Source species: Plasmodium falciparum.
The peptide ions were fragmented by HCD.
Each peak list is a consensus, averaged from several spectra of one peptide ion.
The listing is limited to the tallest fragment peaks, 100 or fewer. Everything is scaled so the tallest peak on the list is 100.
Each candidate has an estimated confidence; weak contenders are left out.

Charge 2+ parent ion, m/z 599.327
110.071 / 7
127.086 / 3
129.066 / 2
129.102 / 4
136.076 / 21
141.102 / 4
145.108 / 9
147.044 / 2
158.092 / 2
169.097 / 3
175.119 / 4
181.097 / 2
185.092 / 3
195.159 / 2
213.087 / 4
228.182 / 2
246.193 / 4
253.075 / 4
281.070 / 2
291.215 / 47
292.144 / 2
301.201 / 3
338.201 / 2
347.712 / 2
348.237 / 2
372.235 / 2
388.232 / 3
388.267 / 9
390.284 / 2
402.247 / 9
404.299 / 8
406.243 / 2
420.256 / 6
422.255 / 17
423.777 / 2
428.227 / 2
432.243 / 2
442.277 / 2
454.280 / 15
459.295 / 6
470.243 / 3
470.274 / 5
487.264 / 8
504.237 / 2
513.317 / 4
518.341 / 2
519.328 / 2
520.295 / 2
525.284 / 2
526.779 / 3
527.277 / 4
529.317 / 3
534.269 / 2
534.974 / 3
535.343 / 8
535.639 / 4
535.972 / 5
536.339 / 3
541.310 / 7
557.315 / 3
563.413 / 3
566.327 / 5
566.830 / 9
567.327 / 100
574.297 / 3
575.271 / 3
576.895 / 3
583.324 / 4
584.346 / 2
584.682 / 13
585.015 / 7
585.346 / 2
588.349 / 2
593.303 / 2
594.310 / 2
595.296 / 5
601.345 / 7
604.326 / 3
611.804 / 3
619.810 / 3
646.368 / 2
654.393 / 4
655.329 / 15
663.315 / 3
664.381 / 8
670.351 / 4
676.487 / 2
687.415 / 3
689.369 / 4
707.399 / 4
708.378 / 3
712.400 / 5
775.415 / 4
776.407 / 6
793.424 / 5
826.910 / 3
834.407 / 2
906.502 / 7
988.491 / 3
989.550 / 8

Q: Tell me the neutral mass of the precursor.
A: Neutral mass = 2 × (m/z − 1.00728) = 1196.639 Da.

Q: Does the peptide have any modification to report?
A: Yes, record an iTRAQ 4-plex tag on the N-terminus, oxidation on M1 and an iTRAQ 4-plex tag on K7.

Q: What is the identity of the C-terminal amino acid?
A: Lysine, written K.

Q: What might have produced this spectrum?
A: [iTRAQ4plex]-M[Oxidation]LEEIMK[iTRAQ4plex]
Est. probability: 99%

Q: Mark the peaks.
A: 145.108 -> tag ion; 291.215 -> y1; 292.144 -> b1; 422.255 -> y2; 470.274 -> b3-CH4SO; 534.269 -> b3; 535.343 -> y3; 536.339 -> y3 13C; 567.327 -> parent-CH4SO++; 646.368 -> y4-H2O; 663.315 -> b4; 664.381 -> y4; 712.400 -> b5-CH4SO; 775.415 -> y5-H2O; 793.424 -> y5; 906.502 -> y6

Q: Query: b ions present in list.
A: b1, b3 and b4.

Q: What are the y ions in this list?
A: y1, y2, y3, y4, y5 and y6.